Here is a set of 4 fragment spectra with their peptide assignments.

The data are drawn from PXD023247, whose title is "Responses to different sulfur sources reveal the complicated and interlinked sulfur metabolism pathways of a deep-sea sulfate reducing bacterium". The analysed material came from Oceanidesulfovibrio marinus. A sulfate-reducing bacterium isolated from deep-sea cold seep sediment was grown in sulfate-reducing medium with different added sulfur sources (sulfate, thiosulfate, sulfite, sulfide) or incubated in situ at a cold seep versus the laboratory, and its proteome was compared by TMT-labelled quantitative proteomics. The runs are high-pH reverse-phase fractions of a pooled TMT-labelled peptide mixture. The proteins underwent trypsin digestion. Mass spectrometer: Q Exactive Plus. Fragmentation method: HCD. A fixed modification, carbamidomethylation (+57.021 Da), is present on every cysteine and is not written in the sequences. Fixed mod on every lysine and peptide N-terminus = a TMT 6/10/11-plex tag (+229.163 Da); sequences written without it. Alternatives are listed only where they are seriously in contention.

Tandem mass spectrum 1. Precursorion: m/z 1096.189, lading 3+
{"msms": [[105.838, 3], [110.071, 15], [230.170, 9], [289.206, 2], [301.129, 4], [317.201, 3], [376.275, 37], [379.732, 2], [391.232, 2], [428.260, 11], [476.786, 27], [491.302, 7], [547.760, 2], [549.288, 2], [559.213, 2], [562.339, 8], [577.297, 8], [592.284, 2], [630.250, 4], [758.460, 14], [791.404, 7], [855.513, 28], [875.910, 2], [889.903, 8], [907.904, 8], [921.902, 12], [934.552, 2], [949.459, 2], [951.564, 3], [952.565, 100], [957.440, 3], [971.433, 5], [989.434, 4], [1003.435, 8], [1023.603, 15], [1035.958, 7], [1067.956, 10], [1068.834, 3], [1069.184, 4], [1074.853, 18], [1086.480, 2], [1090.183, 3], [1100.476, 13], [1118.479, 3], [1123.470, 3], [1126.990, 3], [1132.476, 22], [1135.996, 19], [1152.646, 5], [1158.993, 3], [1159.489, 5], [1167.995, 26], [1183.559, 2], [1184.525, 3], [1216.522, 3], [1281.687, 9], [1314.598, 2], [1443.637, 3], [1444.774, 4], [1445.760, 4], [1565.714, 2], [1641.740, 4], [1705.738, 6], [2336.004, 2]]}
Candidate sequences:
* SMTGGQGTFAM(ox)EFDHYEEAPPPVADK, 0.85
* SM(ox)TGGQGTFAMEFDHYEEAPPPVADK, 0.15
The peaks do not settle the modification site.
Explained intensity: 79%
Source protein: Elongation factor G (fusA, A0A6P1ZPD8)
Residues whose order the peaks leave open: M2-T3, G4-T8, F9-M11, F13-D14, P22-V23
Peaks accounted for under the best match: y1 = 376.275 | y2 = 491.302 | y3 = 562.339 | y5 = 758.460 | y5++ = 379.732 | y6 = 855.513 | y6++ = 428.260 | y7 = 952.565 | y7++ = 476.786 | y8 = 1023.603 | y9 = 1152.646 | y10 = 1281.687 | b1 = 317.201 | b3 = 549.288 | b8 = 949.459 | b11 = 1314.598 | b12 = 1443.637 | b14 = 1705.738 | b15++ = 921.902 | b16++ = 1003.435 | b17++ = 1067.956 | b18++ = 1132.476 | b19++ = 1167.995 | b20++ = 1216.522 | y7-H2O = 934.552 | b14-CH4SO = 1641.740 | b18-H2O++ = 1123.470 | b19-H2O++ = 1158.993 | b19-NH3++ = 1159.489 | a1 = 289.206 | p-CH4SO+++ = 1074.853 | p-H2O+++ = 1090.183 | int. HY = 301.129 | int. PPPV = 391.232 | int. HYEE = 559.213 | int. PPPVAD = 577.297 | imm. H = 110.071 | intact tag = 230.170

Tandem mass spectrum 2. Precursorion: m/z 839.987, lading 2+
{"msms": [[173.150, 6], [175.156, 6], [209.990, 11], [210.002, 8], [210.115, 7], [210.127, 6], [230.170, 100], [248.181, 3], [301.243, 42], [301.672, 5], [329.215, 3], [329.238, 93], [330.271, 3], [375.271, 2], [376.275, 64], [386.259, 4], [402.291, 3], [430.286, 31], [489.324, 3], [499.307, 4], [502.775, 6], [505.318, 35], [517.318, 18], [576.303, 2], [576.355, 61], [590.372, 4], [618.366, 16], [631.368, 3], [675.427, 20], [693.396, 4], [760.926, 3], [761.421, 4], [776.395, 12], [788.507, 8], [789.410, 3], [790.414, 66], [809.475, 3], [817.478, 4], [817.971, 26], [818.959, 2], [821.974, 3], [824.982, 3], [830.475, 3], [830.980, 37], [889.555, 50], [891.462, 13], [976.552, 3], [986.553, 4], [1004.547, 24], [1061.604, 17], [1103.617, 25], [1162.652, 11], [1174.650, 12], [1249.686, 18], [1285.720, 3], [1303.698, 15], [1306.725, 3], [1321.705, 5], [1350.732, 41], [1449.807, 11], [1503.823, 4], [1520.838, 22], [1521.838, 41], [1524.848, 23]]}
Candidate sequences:
* VTSTGDTLVAEK, 0.99
Explained intensity: 76%
Source protein: Elongation factor G (fusA, A0A6P1ZPD8)
Residues whose order the peaks leave open: G5-D6
Peaks accounted for: y1 = 376.275 | y2 = 505.318 | y3 = 576.355 | y4 = 675.427 | y5 = 788.507 | y6 = 889.555 | y8 = 1061.604 | y9 = 1162.652 | y10 = 1249.686 | y11 = 1350.732 | b1 = 329.238 | b2 = 430.286 | b3 = 517.318 | b4 = 618.366 | b6 = 790.414 | b7 = 891.462 | b8 = 1004.547 | b9 = 1103.617 | b10 = 1174.650 | b11 = 1303.698 | b3-H2O = 499.307 | a1 = 301.243 | a2 = 402.291 | a3 = 489.324 | a4 = 590.372 | a8 = 976.552 | p-H2O++ = 830.980 | intact tag = 230.170

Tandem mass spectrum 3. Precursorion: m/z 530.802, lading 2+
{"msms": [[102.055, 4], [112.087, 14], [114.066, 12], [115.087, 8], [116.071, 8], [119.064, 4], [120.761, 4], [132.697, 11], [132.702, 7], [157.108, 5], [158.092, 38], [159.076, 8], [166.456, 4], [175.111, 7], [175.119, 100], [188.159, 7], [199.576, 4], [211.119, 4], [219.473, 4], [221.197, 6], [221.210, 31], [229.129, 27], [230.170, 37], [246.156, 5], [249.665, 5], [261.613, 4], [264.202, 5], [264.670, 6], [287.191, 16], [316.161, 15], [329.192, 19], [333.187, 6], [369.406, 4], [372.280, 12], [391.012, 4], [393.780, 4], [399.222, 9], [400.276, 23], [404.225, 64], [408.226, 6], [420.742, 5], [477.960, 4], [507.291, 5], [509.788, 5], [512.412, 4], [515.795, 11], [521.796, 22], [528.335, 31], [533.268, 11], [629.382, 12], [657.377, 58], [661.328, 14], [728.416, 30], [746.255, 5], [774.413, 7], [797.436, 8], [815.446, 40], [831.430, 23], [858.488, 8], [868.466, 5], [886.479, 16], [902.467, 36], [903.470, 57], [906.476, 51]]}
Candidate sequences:
* GIQEASAR, 0.99
Explained intensity: 62%
Source protein: Elongation factor G (fusA, A0A6P1ZPD8)
Residues whose order the peaks leave open: none
Peaks accounted for: y1 = 175.119 | y2 = 246.156 | y3 = 333.187 | y4 = 404.225 | y5 = 533.268 | y6 = 661.328 | y7 = 774.413 | b1 = 287.191 | b2 = 400.276 | b3 = 528.335 | b4 = 657.377 | b5 = 728.416 | b6 = 815.446 | b7 = 886.479 | y1-H2O = 157.108 | y1-NH3 = 158.092 | y2-NH3 = 229.129 | y3-NH3 = 316.161 | b6-H2O = 797.436 | b7-H2O = 868.466 | a2 = 372.280 | a4 = 629.382 | a7 = 858.488 | p-H2O++ = 521.796 | int. AS = 159.076 | imm. E = 102.055 | imm. R-NH3 = 112.087 | intact tag = 230.170

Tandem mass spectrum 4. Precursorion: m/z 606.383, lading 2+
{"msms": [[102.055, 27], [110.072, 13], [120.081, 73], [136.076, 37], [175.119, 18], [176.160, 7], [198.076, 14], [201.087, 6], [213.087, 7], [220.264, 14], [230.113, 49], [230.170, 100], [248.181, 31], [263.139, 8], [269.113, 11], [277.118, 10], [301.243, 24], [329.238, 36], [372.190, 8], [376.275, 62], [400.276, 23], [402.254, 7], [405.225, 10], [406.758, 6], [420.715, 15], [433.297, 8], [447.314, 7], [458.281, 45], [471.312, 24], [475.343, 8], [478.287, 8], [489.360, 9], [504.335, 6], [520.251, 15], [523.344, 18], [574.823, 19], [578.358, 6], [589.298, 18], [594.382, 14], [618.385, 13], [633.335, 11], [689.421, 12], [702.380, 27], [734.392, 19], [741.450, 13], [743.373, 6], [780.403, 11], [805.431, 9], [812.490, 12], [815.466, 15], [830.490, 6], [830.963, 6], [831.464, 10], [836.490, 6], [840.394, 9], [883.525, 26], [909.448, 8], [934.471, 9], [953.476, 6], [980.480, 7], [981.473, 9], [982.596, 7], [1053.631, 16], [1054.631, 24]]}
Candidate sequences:
* VAAFAFK, 0.99
Explained intensity: 41%
Source protein: Elongation factor G (fusA, A0A6P1ZPD8)
Residues whose order the peaks leave open: none
Peaks accounted for: y1 = 376.275 | y2 = 523.344 | y3 = 594.382 | y4 = 741.450 | y5 = 812.490 | y6 = 883.525 | b1 = 329.238 | b2 = 400.276 | b3 = 471.312 | b4 = 618.385 | b5 = 689.421 | b6 = 836.490 | a1 = 301.243 | imm. F = 120.081 | intact tag = 230.170